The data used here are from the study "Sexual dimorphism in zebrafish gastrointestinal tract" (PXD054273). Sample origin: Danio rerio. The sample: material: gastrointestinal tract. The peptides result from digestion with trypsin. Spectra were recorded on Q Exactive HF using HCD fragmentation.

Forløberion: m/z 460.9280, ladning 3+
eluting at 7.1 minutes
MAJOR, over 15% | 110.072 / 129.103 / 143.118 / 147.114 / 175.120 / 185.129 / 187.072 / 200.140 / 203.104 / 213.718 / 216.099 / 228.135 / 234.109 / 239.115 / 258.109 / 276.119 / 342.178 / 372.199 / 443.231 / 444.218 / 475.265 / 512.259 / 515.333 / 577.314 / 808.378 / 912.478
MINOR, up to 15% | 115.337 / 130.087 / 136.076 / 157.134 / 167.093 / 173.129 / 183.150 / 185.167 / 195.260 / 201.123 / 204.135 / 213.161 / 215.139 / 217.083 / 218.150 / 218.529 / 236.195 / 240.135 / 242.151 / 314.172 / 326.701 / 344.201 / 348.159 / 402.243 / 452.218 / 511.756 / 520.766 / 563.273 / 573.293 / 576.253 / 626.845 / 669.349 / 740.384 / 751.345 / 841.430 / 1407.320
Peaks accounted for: y1 (175.120), y4 (475.265), y5 (669.349), y6 (740.384), y7 (841.430), y8 (912.478), y9^2 (520.766), y10^2 (577.314), y11^2 (626.845), y9-18^2 (511.756), y9-17^2 (512.259), H immonium (110.072)
Peptide call: KVLQATAH(cam)AQTR
Posterior probability: 90%
Mods: carbamidomethylation on H8; Monoisotopic mass: 1379.7633 Da; Error: -0.8 ppm; Explained intensity: 19%; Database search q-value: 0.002; Protein match: N-acetyltaurine hydrolase (pter, Q0P3Z2); Protein's organism: Danio rerio; Precursor neutral mass: 1379.762 Da; Order taken from the database: A9-T11